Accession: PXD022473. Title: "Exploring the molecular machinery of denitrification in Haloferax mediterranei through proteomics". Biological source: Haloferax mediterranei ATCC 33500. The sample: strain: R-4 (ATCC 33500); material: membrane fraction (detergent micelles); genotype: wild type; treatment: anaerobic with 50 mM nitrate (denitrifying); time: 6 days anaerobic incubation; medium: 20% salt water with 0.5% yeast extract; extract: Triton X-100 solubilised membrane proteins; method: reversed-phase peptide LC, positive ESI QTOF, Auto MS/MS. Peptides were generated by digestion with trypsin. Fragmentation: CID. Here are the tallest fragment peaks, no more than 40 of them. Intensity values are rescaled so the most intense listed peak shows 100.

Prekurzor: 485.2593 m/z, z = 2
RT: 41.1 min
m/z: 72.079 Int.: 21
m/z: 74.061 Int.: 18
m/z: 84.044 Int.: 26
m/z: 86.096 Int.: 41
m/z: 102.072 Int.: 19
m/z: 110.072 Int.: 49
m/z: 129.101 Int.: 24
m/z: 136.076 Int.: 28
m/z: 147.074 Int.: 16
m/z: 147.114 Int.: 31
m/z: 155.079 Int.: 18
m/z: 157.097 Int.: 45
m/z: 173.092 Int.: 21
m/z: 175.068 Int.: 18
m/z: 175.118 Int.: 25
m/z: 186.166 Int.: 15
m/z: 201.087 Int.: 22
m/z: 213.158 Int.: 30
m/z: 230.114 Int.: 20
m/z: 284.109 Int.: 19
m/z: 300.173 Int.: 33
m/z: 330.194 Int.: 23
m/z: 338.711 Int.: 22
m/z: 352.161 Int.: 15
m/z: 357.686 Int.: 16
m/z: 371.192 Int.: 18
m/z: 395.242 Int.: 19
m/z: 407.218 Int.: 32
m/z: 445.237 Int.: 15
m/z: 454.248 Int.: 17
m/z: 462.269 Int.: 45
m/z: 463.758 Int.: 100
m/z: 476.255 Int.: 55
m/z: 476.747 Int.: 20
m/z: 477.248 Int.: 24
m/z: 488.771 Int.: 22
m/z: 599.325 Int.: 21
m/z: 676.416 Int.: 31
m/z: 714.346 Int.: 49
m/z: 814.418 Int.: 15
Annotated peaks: 72.079 immonium V; 86.096 immonium L/I; 110.072 immonium H; 129.101 a1; 157.097 b1; 175.118 y1; 352.161 VDH internal; 357.686 y6^2; 371.192 b3; 407.218 y7^2; 445.237 y4-NH3; 462.269 y4; 476.255 precursor-H2O^2; 476.747 precursor-NH3^2; 599.325 y5; 714.346 y6
Match: [+43.0058]-LVDHSLSR
Confidence: probable
Not ruled out: none
Mods: carbamylation on the N-terminus; Formula: C40H68N14O14; Cleavages seen: 5 of 7; From protein: Copper-containing nitrite reductase (aniA, I3R6L2); Species: Haloferax mediterranei; Precursor neutral mass: 968.504 Da; Order taken from the database: S5-S7